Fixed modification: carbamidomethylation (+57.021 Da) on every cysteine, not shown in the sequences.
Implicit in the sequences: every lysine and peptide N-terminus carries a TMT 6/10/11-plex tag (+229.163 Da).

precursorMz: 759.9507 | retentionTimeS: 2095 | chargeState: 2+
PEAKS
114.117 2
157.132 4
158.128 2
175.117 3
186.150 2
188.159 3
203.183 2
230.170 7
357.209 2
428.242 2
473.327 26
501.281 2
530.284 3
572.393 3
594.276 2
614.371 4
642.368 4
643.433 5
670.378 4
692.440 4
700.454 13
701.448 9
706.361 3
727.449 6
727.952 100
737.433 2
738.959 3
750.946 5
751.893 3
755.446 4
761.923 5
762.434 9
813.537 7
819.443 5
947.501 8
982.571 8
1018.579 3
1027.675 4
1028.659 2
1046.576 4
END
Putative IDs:
1. M[Oxidation]DTIIGAVPK	99%
Modified residues: oxidation on M1
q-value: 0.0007
Observed mass: 1517.887 Da
What each peak is: 230.170: intact tag, 473.327: y(2), 572.393: y(3), 642.368: b(4)-CH4SO, 643.433: y(4), 700.454: y(5), 706.361: b(4), 727.952: precursor-CH4SO 2+, 750.946: precursor-H2O 2+, 755.446: b(5)-CH4SO, 813.537: y(6), 819.443: b(5), 947.501: b(7), 982.571: b(8)-CH4SO, 1018.579: a(8), 1027.675: y(8), 1046.576: b(8)

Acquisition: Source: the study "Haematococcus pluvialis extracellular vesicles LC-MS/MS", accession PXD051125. Recorded for this sample: organism: Haematococcus pluvialis; material: extracellular vesicles from culture medium; treatment: high light (350 µmol/m2/s) and sodium acetate (45 mM) stress; extract: exosome protein extraction kit, tryptic peptides; method: TMT labelling, HPLC fractionation, LC-MS/MS. Peptides were generated by digestion with trypsin.